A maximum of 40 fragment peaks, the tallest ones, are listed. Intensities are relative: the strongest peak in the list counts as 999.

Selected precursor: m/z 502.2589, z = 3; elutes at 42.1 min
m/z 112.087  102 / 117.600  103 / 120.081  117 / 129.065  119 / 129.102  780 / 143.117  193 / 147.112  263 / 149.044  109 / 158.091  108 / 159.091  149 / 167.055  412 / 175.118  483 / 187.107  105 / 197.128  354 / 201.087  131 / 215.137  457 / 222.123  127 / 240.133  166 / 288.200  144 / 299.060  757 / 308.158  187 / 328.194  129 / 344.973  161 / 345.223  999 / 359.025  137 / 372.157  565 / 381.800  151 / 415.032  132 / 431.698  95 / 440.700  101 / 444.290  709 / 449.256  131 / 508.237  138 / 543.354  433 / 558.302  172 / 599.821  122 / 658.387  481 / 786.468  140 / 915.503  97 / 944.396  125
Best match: ELM[+15.9949]AEEKDVVGLR [99%]
Modified residues: oxidation on M3 | Explained intensity: 51% | Source protein: Iron-sulfur cluster insertion protein ErpA 2 (erpA, A0A0K2GHP6) | Location: 14-26 | Observed mass: 1503.755 Da
Peak identities: 175.118 [y1] | 288.200 [y2] | 345.223 [y3] | 444.290 [y4] | 543.354 [y5] | 658.387 [y6] | 786.468 [y7] | 558.302 [y10²⁺] | 158.091 [y1-NH3] | 328.194 [y3-NH3] | 449.256 [y8-H2O²⁺] | 372.157 [b3-H2O] | 944.396 [b8-H2O] | 215.137 [a2] | 201.087 [AE internal] | 112.087 [immonium R-NH3]

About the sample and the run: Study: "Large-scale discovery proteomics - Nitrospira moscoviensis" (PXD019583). Source organism: Nitrospira moscoviensis. Conditions of this sample: run type: fraction series; strain: M-1; genome: NZ_CP011801.1; material: cells; medium: NOB mineral salts medium with nitrite; setting: membrane bioreactor, steady state; extract: soluble protein fraction, high pH reversed-phase fractionated; fraction: high pH fraction 2. Digested with trypsin. Note that the instrument was Q Exactive.